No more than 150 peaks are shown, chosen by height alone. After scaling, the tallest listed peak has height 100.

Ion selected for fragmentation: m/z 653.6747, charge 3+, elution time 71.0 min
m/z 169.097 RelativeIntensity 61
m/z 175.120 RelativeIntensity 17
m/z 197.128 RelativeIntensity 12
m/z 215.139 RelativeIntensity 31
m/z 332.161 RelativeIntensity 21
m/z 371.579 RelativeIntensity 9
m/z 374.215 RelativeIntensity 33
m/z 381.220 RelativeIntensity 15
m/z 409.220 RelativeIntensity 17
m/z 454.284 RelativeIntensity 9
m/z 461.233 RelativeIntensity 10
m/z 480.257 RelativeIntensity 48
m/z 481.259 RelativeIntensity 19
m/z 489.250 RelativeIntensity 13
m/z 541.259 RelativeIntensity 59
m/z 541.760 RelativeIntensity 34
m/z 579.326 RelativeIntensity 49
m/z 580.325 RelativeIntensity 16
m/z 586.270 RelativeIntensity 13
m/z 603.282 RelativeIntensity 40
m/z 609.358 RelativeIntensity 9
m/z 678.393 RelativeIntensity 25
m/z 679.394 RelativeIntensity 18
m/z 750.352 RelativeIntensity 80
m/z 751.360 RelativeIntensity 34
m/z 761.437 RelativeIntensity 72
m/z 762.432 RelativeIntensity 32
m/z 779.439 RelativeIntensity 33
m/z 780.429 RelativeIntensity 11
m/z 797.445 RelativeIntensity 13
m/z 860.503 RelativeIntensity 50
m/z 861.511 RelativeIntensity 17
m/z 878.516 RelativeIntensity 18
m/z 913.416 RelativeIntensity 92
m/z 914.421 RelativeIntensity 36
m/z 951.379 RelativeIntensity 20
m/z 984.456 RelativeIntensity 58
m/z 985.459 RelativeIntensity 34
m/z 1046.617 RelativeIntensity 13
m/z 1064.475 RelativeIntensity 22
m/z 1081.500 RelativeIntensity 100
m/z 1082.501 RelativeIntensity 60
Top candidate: AVTHAVVTVPAYFNDAQR
Reliability: firm
PTMs: none
Molecular formula: C88H135N25O26
Error: +0.6 ppm
Backbone bonds with an ion: 13 of 17
From protein: Endoplasmic reticulum chaperone BIP (RvY_10061-1, A0A1D1VBI0)
Residues: 169-186
Species: Ramazzottius varieornatus
Neutral mass: 1958.002 Da
Marked peaks:
169.097	int PA
175.120	y1
197.128	int VP
332.161	int PAY
374.215	y3
381.220	b8-18^2
409.220	b4
480.257	b5
481.259	b5 13C
489.250	y4
541.259	y9^2
541.760	y9^2 13C
579.326	b6
580.325	b6 13C
586.270	y5-17
603.282	y5
678.393	b7
679.394	b7 13C
750.352	y6
751.360	y6 13C
761.437	b8-18
779.439	b8
860.503	b9-18
861.511	b9-18 13C
878.516	b9
913.416	y7
914.421	y7 13C
984.456	y8
985.459	y8 13C
1046.617	b11
1064.475	y9-17
1081.500	y9
1082.501	y9 13C

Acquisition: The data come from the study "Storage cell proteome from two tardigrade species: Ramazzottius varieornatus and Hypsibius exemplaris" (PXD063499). Organisms in this study: Ramazzottius varieornatus and Hypsibius exemplaris. Conditions of this sample: material: storage cells; treatment: starved 48 h. Cleaved with trypsin. Which instrument and fragmentation? Orbitrap Exploris 480 and HCD.